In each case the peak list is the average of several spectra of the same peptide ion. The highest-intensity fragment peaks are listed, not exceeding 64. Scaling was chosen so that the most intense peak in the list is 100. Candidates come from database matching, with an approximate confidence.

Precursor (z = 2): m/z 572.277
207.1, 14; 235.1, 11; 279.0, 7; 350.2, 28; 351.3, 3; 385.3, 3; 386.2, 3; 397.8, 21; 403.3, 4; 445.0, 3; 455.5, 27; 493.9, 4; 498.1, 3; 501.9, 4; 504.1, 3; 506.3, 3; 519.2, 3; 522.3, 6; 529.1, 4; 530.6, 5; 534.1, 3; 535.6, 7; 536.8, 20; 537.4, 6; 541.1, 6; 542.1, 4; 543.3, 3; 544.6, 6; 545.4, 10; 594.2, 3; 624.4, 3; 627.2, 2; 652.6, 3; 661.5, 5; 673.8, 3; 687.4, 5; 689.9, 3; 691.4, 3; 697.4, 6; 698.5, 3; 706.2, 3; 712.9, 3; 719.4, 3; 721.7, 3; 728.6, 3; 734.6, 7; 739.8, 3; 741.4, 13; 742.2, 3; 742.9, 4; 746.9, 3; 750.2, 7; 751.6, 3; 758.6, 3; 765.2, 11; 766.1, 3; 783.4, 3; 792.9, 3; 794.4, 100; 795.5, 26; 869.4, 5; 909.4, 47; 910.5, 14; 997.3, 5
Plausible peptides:
1) AYDPFFQQK (confidence 99%)
Chemical formula: C55H74N12O15; Theoretical neutral mass: 1142.5397 Da; Explained intensity: 65%; Protein: Damage-control phosphatase SPAC806.04c (SPAC806.04c, Q9UT55); Protein positions: 132-140; Order not shown by the fragments: Q8-K9
Fragment ions: 403.3 y3; 697.4 y5; 794.4 y6; 397.8 y6++; 909.4 y7; 455.5 y7++; 536.8 y8++; 235.1 b2; 350.2 b3; 594.2 b5; 741.4 b6; 869.4 b7; 385.3 y3-H2O; 207.1 a2; 351.3 b3 M+1; 698.5 y5 M+1; 795.5 y6 M+1; 910.5 y7 M+1

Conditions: The sample was prepared from Schizosaccharomyces pombe. Precursors were fragmented using CID. Fragment m/z values are accurate only to about 0.5.